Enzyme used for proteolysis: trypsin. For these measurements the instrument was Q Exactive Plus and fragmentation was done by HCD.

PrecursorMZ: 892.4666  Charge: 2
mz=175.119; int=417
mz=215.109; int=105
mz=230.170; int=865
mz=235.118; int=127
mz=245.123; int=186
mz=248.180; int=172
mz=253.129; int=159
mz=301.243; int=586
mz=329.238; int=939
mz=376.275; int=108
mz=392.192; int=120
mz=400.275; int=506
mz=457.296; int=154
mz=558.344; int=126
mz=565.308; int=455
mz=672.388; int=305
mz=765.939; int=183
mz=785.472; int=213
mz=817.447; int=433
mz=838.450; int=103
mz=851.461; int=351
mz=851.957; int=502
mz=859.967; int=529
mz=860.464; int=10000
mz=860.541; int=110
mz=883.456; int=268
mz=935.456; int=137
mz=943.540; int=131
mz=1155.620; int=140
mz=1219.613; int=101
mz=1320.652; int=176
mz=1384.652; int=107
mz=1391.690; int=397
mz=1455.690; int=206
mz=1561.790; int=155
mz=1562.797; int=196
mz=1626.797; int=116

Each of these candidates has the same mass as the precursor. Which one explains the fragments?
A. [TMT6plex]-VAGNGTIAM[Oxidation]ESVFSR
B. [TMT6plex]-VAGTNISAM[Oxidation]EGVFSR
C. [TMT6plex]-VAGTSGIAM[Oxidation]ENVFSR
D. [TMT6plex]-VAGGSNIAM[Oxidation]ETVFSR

Answer: B
The number of matched b and y ions is 6 for A, 12 for B, 7 for C and 6 for D.

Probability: 99%
Marked peaks:
m/z 175.119: y1
m/z 230.170: intact tag
m/z 245.123: y2-NH3
m/z 301.243: a1
m/z 329.238: b1
m/z 392.192: y3-NH3
m/z 400.275: b2
m/z 457.296: b3
m/z 558.344: b4
m/z 565.308: y5
m/z 672.388: b5
m/z 785.472: b6
m/z 860.464: precursor-CH4SO++
m/z 883.456: precursor-H2O++
m/z 935.456: y9-CH4SO
m/z 943.540: b8
m/z 1155.620: b10-CH4SO
m/z 1219.613: b10
m/z 1320.652: y13-CH4SO
m/z 1384.652: y13
m/z 1391.690: y14-CH4SO
m/z 1455.690: y14